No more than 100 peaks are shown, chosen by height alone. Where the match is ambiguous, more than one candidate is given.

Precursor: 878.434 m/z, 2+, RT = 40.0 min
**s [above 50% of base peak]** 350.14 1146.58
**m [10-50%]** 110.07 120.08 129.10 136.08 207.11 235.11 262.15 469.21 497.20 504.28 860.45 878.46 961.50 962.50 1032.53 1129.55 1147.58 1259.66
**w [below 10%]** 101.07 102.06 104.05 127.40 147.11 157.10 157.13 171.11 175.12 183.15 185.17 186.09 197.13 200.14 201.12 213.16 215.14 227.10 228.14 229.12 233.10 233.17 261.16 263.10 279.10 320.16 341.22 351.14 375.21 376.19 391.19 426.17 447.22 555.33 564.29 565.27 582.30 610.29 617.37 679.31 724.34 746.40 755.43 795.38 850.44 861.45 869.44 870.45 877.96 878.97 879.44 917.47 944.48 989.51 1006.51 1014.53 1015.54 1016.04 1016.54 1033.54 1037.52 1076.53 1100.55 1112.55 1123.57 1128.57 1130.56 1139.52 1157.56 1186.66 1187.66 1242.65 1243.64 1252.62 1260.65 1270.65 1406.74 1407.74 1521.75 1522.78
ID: AYDFINATNEILESR
Estimated confidence: near certain
Protein match: Carboxymuconolactone decarboxylase Related Protein (MMP0807, Q6LZ22); Location: 102-116
Explained peaks: 102.06 E immonium, 120.08 F immonium, 136.08 Y immonium, 175.12 y1, 186.09 int. NA, 200.14 int. IN-CO, 207.11 a2, 228.14 int. IN, 233.17 int. FI-CO, 235.11 b2, 261.16 int. FI, 262.15 y2, 263.10 int. DF, 279.10 int. YD, 350.14 b3, 351.14 b3 iso1, 375.21 int. FIN, 376.19 int. DFI, 391.19 y3, 426.17 int. YDF, 469.21 a4, 497.20 b4, 504.28 y4, 565.27 y10-NH3++, 582.30 a5, 610.29 b5, 617.37 y5, 724.34 b6, 746.40 y6, 860.45 y7, 861.45 y7 iso1, 869.44 precursor-H2O++, 944.48 y8-NH3, 961.50 y8, 962.50 y8 iso1, 1014.53 y9-H2O, 1015.54 y9-H2O iso1, 1016.54 y9-H2O iso2, 1032.53 y9, 1033.54 y9 iso1, 1128.57 y10-H2O, 1129.55 y10-NH3, 1130.56 y10-NH3 iso1, 1146.58 y10, 1147.58 y10 iso1, 1242.65 y11-NH3, 1259.66 y11, 1406.74 y12, 1407.74 y12 iso1, 1521.75 y13

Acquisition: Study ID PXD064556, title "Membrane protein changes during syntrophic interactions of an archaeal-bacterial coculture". Organisms in this study: Nitratidesulfovibrio vulgaris str. Hildenborough and Methanococcus maripaludis S2. Sample conditions: treatment: monoculture; material: whole cells; medium: CCMA medium, anaerobic, 37 °C; time: stationary phase. Peptides were produced with trypsin as the protease. The instrument was Orbitrap Exploris 480, and the fragmentation method was HCD.